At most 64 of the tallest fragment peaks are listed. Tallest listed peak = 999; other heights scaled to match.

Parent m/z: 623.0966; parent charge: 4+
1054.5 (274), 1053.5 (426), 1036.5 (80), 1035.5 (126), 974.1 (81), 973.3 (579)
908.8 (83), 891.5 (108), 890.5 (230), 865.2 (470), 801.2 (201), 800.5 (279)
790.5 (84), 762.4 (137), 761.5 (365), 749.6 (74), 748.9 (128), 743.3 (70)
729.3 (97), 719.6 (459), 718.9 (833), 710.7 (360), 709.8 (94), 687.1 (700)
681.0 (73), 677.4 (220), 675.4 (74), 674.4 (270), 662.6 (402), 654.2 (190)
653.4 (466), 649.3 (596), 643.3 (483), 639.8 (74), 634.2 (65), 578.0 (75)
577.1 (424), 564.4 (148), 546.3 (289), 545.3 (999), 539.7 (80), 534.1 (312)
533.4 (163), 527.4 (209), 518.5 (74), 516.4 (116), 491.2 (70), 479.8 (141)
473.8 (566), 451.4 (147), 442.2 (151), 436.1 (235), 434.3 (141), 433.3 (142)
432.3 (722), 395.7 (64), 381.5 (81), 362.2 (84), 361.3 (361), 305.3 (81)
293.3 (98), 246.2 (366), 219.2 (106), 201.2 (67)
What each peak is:
mz,ion
246.2,y(2)
361.3,y(3)
362.2,y(3) iso1
381.5,y(7)²⁺
432.3,y(4)
433.3,y(4) iso1
518.5,y(9)-H2O²⁺
527.4,y(9)²⁺ or y(5)-H2O
533.4,b(2)
545.3,y(5)
546.3,y(5) iso1
634.2,y(11)²⁺
653.4,y(15)³⁺
662.6,b(7)²⁺
674.4,y(6)
675.4,y(6) iso1
677.4,b(4)
718.9,b(8)²⁺
743.3,y(7)-H2O
761.5,y(7)
762.4,y(7) iso1
790.5,b(5)
800.5,b(9)²⁺
865.2,b(10)²⁺
890.5,y(8)
891.5,y(8) iso1
908.8,b(11)²⁺
973.3,b(12)²⁺
1035.5,y(9)-H2O
1053.5,y(9)
1054.5,y(9) iso1
Peptide matches:
  (itraq8)-EVSGIK(itraq8)TLYESELADAR | confident
Modifications: an iTRAQ 8-plex tag on the N-terminus and an iTRAQ 8-plex tag on K6
Elemental formula: C95[13C]14H181N27[15N]2O36
Share of listed intensity explained: 57%
Backbone bonds with an ion: 13 of 16
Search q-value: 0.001
Residues the ladder does not order: E1-V2, S3-G4, A16-R17

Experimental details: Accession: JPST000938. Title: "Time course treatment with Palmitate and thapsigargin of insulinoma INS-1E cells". The biological source of the sample is Rattus rattus. Sample details: material: INS-1E insulinoma cells; strain: INS-1E. The protease used was trypsin. Instrument and fragmentation method: LTQ Orbitrap Velos, CID. Fragment masses are of low resolution, good to about 0.5 m/z.